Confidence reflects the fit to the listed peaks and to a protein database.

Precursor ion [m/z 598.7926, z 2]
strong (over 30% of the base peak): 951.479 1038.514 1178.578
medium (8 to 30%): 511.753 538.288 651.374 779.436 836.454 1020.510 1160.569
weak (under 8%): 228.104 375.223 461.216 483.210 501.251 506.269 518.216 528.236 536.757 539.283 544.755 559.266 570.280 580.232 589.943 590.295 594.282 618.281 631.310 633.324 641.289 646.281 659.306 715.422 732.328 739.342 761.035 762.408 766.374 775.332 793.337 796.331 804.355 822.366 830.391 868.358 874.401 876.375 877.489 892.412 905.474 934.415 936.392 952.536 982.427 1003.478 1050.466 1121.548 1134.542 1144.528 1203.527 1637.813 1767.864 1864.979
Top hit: GTSN(+0.98)GQLYEVK, probability 99%
PTMs: deamidation on N4
Explained intensity: 60%
Observed mass: 1195.571 Da
Order not fixed by the main ion series: E9-V10
Assignments: 1038.514 (y9) | 951.479 (y8) | 651.374 (y5) | 836.454 (y7) | 1020.510 (y9-H2O) | 538.288 (y4) | 779.436 (y6) | 375.223 (y3) | 659.306 (b7) | 570.280 (y10++) | 804.355 (b8-H2O) | 762.408 (y6-NH3) | 641.289 (b7-H2O) | 1121.548 (y10-H2O) | 631.310 (a7) | 1050.466 (b10) | 822.366 (b8)

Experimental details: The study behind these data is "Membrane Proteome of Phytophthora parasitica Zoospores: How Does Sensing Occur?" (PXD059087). Sample organism: Phytophthora nicotianae. The sample: material: zoospore flagella membrane fraction; time: zoospore stage; medium: V8 liquid medium, then 2% water agar for 7 days, zoospores released in water; extract: membrane-enriched (Mem-PER), SDS-PAGE gel band in-gel tryptic digest. Protein cleavage by trypsin. MS instrument: timsTOF Pro.